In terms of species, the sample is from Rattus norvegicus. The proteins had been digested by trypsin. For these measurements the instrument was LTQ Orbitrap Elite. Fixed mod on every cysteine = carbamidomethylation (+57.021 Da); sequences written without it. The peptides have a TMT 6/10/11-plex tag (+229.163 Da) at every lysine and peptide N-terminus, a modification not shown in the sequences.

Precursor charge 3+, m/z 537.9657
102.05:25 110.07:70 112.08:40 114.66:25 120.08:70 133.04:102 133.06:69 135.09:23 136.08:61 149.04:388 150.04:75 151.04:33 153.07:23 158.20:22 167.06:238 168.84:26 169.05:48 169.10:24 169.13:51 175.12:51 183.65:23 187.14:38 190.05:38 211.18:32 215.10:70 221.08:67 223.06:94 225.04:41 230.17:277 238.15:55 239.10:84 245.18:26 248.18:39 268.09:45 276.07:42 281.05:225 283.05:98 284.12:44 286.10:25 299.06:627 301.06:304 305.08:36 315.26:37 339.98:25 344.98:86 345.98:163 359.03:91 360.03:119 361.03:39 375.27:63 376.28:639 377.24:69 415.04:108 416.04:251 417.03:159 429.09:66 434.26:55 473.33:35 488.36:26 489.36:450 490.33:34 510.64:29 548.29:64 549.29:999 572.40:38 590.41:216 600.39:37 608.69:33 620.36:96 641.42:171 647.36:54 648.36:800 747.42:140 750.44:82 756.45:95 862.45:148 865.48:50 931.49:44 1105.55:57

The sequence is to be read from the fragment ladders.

In neutral form, the 3+ precursor at m/z 537.9657 has a mass of 1610.875 Da.

With water plus a proton (19.018) as the starting point, the y ladder from the C-terminus reads:
y1 376.28: +357.26 = K(+229.16)
y2 489.36: +113.08 = L/I
y3 590.41: +101.05 = T
y4 750.44: +160.03 = C(+57.02)
The last y ion falls 861.44 short of MH+, which corresponds to residues left unassigned

Reading from the N-terminal end, the b series starts at a proton (1.007):
b1 377.24: +376.23 = F with the terminal +229.16
b2 434.26: +57.02 = G
b3 549.29: +115.03 = D
b4 648.36: +99.07 = V
b5 747.42: +99.06 = V
b6 862.45: +115.03 = D

The sequence assigned to this spectrum is FGDVVDCTLK, and its computed mass is 1610.874 Da. Telling L from I takes more than these masses.

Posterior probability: 99%
Interpreted peaks: 376.28: y1, 489.36: y2, 245.18: y2(2+), 590.41: y3, 750.44: y4, 377.24: b1, 434.26: b2, 549.29: b3, 648.36: b4, 747.42: b5, 862.45: b6, 572.40: y3-18, 620.36: a4, 120.08: Imm-F, 133.04: Imm-C(cam), 230.17: whole tag